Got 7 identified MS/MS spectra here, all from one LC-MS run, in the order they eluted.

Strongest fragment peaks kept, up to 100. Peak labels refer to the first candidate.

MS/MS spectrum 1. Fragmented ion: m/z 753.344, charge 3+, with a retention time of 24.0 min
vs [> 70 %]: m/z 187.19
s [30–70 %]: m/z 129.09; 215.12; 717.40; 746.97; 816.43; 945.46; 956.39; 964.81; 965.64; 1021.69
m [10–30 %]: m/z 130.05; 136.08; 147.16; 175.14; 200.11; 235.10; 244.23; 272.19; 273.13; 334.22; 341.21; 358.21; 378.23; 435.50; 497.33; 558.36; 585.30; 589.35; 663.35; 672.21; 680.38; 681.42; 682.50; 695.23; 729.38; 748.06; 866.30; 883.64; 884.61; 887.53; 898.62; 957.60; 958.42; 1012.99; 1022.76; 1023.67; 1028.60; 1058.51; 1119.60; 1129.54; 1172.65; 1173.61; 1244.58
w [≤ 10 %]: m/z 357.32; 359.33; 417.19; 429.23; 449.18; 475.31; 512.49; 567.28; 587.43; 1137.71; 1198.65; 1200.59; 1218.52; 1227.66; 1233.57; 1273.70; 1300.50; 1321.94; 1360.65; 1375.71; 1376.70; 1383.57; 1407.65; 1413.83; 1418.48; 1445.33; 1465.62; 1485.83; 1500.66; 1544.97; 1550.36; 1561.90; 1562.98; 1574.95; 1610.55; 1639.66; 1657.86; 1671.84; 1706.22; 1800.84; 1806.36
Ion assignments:
mz,ion
129.09,y1-H2O or b3^2+
147.16,y1
200.11,b2
215.12,b5^2+
244.23,y2
341.21,y3-NH3
358.21,y3
429.23,b5
558.36,y5
567.28,b7-H2O
585.30,b7
672.21,y6
680.38,b8-H2O
884.61,b10
887.53,y8
1198.65,y11-H2O
1273.70,y12
1300.50,b14
1485.83,b16
Rank 1: AQGGDGVLDATGEEANTNAENPK
Probability: 0.99

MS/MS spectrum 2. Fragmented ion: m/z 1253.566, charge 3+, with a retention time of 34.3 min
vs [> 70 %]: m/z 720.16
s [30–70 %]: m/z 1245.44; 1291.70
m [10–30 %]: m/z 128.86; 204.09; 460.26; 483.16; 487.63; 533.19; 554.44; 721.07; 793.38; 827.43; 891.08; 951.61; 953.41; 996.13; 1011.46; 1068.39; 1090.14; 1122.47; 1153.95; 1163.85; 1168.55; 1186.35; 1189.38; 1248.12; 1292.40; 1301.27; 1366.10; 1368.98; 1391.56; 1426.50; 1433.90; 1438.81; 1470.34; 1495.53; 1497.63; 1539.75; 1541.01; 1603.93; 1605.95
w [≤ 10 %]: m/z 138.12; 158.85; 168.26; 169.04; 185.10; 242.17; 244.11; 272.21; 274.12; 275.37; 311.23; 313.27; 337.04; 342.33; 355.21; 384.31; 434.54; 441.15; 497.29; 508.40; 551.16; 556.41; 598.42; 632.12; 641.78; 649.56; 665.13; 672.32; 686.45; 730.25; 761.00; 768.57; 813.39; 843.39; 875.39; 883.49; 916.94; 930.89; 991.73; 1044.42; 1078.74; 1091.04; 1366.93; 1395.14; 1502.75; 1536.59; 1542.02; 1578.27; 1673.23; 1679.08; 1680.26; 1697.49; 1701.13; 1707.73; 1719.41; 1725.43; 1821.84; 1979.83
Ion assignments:
mz,ion
242.17,b2
313.27,b3
342.33,a4
460.26,y4
483.16,b5
554.44,b6
720.16,y14^2+
843.39,y8
916.94,b18-H2O^2+
1068.39,y20^2+ or b31^3+
1168.55,b12
1438.81,y14
1495.53,b15
1979.83,b19
Rank 1: KLAGLAPGDDDDDPDEEPEPEDPRAPSSQSAPSPEK
Probability: 0.90

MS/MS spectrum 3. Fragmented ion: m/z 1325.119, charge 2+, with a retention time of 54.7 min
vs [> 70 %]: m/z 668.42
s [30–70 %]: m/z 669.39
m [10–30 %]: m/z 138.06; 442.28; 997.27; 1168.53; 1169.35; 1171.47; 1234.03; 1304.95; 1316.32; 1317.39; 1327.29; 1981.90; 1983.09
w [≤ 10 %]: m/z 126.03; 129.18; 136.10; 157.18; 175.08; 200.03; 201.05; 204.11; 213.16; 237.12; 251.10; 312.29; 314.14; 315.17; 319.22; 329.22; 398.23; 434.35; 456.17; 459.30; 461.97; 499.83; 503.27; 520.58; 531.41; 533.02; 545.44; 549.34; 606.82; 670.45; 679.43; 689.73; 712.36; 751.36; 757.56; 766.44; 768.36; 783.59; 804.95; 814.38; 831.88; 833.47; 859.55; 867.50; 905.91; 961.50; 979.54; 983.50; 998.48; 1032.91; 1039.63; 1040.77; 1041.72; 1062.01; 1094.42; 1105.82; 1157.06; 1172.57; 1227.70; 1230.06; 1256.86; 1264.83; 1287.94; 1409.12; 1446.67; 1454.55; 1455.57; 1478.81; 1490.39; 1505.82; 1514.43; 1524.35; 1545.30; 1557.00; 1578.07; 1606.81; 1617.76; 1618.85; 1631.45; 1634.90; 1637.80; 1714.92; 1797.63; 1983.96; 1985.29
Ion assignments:
mz,ion
175.08,y1
312.29,y3-NH3
314.14,b3
329.22,y3
442.28,y4
668.42,y6
669.39,y6 isotope
766.44,y7-NH3
983.50,y9
1168.53,y22^2+
1316.32,precursor-H2O^2+
1981.90,b19
1983.09,b19 isotope
Rank 1: SPEAPGRLEEEAEEAAAEDPEIGPR
Probability: 0.90

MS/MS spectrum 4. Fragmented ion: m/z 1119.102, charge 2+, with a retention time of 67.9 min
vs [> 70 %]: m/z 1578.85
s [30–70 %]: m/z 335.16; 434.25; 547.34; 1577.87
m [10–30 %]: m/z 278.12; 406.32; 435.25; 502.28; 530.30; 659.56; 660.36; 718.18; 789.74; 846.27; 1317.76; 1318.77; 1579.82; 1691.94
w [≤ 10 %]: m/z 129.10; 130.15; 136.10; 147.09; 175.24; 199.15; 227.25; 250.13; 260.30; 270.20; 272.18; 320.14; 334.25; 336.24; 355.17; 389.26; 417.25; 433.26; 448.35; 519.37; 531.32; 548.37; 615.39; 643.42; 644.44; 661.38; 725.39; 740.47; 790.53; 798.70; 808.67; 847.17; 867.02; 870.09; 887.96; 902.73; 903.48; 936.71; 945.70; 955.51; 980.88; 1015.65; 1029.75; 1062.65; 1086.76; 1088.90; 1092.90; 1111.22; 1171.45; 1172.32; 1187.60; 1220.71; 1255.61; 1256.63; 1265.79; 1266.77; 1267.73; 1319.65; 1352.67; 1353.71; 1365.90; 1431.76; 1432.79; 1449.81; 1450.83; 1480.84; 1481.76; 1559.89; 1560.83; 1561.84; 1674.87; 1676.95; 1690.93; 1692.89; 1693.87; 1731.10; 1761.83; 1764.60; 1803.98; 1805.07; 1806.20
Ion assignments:
mz,ion
129.10,y1-H2O
136.10,immonium Y
147.09,y1
250.13,a2
260.30,y2
278.12,b2
335.16,b3
406.32,a4
417.25,b4-NH3
434.25,b4
435.25,b4 isotope
519.37,a5
530.30,b5-NH3
531.32,b5-NH3 isotope
547.34,b5
548.37,b5 isotope
643.42,b6-NH3
659.56,y11^2+
740.47,b7-NH3
789.74,y13^2+
846.27,y14^2+
903.48,b8-NH3
1220.71,y10
1317.76,y11
1318.77,y11 isotope
1480.84,y12
1481.76,y12 isotope
1559.89,y13-H2O
1560.83,y13-NH3
1561.84,y13-NH3 isotope
1577.87,y13
1690.93,y14
1803.98,y15
Rank 1: NYGVIIPYPPSNRYETLLK
Probability: 0.98

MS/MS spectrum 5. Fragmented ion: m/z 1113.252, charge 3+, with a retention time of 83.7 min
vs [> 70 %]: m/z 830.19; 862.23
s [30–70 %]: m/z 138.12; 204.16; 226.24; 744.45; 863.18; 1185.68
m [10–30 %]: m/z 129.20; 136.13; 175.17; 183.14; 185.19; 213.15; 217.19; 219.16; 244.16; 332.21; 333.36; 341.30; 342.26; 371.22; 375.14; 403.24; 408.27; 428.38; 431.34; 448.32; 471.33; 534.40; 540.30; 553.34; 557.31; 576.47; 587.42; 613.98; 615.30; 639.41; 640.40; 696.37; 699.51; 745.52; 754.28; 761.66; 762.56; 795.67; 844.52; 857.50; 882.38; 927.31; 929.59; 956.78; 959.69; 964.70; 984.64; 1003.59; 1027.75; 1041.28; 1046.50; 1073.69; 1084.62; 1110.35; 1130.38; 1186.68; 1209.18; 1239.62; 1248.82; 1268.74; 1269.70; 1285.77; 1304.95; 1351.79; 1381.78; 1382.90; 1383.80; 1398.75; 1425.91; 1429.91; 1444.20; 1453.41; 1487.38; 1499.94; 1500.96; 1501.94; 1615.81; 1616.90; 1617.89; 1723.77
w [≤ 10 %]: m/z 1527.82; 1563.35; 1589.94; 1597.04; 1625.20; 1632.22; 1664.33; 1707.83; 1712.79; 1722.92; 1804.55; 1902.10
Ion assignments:
mz,ion
175.17,y1
219.16,b2
332.21,b3
371.22,y3-H2O
431.34,b4
587.42,a6
615.30,b6
744.45,y7
745.52,y7 isotope
857.50,y8
862.23,y17^2+
1027.75,b19^2+ or y10
1084.62,y11
1185.68,y12
1304.95,y25^2+
1381.78,y14
1429.91,b13
1615.81,b15
1616.90,b15 isotope
1712.79,b16
1722.92,y17
Rank 1: AFLVIADSLQQKDGEPPM[Oxidation]PVTGAVLPSGNTLR
Probability: 0.99

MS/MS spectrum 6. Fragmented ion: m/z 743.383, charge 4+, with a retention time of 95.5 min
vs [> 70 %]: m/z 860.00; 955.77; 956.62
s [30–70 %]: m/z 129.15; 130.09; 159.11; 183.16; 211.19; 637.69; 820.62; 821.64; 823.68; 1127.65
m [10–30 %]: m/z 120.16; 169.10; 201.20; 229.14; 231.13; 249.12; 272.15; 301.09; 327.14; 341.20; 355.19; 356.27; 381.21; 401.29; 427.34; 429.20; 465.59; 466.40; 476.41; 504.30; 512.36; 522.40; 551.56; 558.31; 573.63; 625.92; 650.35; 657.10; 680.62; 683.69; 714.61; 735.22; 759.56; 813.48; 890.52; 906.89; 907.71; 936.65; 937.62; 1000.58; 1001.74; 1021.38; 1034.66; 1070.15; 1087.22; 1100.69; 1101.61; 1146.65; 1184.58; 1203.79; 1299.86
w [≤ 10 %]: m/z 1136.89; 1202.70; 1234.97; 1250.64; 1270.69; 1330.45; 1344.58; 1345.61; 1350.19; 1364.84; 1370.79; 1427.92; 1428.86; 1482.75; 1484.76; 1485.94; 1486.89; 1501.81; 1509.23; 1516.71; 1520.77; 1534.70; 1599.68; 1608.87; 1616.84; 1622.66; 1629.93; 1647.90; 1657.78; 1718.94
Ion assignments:
mz,ion
120.16,immonium F
129.15,y1-H2O
201.20,a2
211.19,b2-H2O
229.14,b2
504.30,b5 or y4-H2O
522.40,y4
637.69,y18^3+
650.35,y5
714.61,y12^2+
820.62,y7
860.00,b25^3+
906.89,y17^2+
955.77,y18^2+
1184.58,y10-NH3
1484.76,y13
1485.94,y13 isotope
Rank 1: VEGAFPVTM[Oxidation]LPGDGVGPELMHAVKEVFK
Probability: 0.90

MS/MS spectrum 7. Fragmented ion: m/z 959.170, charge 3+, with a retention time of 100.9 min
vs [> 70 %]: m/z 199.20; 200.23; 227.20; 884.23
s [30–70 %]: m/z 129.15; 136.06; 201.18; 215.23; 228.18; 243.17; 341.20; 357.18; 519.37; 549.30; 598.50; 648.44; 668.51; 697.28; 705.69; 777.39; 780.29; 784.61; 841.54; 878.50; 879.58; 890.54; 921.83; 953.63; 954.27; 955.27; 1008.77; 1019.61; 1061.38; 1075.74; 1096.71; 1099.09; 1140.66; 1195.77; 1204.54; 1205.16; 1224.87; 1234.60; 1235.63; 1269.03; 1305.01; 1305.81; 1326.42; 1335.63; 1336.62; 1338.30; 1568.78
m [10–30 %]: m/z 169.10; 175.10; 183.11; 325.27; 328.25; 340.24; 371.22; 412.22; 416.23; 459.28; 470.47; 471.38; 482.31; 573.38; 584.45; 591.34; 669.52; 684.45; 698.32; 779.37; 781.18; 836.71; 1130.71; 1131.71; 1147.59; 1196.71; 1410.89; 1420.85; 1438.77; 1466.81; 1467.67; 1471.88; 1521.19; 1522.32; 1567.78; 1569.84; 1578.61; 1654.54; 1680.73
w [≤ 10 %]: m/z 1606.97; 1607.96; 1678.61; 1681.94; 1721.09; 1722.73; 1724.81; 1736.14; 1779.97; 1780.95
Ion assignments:
mz,ion
129.15,y1-H2O
199.20,a2
227.20,b2
340.24,b3
519.37,y4
598.50,b10^2+
648.44,y5
668.51,y11^2+
705.69,b12^2+
777.39,y6
784.61,y13^2+
884.23,y22^3+
890.54,y7
921.83,y23^3+
953.63,precursor-H2O^3+
955.27,y16^2+
1019.61,y8
1075.74,y18^2+
1096.71,b9
1147.59,y9
1195.77,b10
1196.71,b10 isotope
1204.54,y20^2+
1234.60,y10
1235.63,y10 isotope
1269.03,y21^2+
1335.63,y11
1466.81,y12
1467.67,y12 isotope
1567.78,y13
1568.78,y13 isotope
1779.97,y15
1780.95,y15 isotope
Rank 1: ILLEKELQEVITMTSQELEESREK
Probability: 0.99

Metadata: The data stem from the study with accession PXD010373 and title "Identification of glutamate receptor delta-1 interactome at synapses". Sample organism: Mus musculus. Sample conditions: strain: Swiss; material: brain synaptic membrane fraction; time: postnatal day 15; extract: immunoprecipitation, on-bead tryptic digest. Peptides were produced with trypsin as the protease. Measured on Orbitrap Fusion Lumos (HCD). Fragments were measured at unit resolution, so match them within 0.5 m/z.